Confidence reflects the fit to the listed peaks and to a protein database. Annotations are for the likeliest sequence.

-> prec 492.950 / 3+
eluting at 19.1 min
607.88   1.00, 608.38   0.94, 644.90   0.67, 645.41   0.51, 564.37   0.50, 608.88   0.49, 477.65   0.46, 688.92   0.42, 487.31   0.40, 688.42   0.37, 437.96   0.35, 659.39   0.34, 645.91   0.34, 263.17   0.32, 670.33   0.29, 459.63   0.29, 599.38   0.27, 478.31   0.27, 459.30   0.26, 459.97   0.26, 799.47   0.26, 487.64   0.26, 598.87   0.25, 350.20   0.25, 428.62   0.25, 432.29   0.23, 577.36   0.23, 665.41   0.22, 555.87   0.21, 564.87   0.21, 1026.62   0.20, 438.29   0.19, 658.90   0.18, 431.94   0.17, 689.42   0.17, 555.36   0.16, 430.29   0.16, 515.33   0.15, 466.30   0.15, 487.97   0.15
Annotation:
- y2 +PF, 263.17
- y3 +S, 350.20
- y5 +KV, 577.36
- y11++, 644.90
- y11+++, 430.29
- y12++ +S, 688.42
- y12+++, 459.63
- b6, 659.39
- b10++, 564.37
- b11++ +S, 607.88
- b12+++ +P, 437.96
- b10-H2O++, 555.36
- b11-H2O++, 598.87
- parent-H2O+++, 487.31
Candidate: TSKVKDQLKVSPF
Posterior probability: 0.99
Mods: none; Bonds covered: 7 of 12; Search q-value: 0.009; Protein match: Interphotoreceptor matrix proteoglycan 2 (IMPG2, Q9BZV3); Residues: 573-585; Taxon: Homo sapiens; Stretches of unproven order: K3-D6, Q7-L8, K9-V10

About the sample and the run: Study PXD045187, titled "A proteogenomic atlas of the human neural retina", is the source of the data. This sample is of Homo sapiens origin. Recorded for this sample: material: neural retina; clinical group: healthy (no visual impairment). The sample was digested using chymotrypsin. The instrument in this experiment was timsTOF Pro 2. Low-resolution MS/MS; allow 0.5 m/z on fragment masses.